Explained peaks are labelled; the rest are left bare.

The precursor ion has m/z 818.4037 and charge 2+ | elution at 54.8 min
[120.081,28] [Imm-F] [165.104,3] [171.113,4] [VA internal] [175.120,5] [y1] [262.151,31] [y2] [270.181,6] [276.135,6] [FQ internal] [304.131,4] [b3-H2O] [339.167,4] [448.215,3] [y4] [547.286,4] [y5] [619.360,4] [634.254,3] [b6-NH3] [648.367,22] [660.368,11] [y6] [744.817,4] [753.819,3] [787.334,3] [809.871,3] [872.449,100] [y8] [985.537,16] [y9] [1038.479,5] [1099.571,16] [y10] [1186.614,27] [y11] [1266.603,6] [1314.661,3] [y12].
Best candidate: SSFQSNLPDIVADSR (99%)
Modified residues: none; Molecular formula: C69H110N20O26; Cleavages seen: 10 of 14; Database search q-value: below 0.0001; Protein match: Cell-division control histidine kinase PdhS (pdhS, Q57BR6); Position in protein: 899-913; Residues the ladder does not order: S1-F3, P8-D9, A12-D13

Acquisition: Organism(s): Brucella abortus. The sample: strain: 104-M; material: cells. The protease here was trypsin. These spectra were measured on Q Exactive.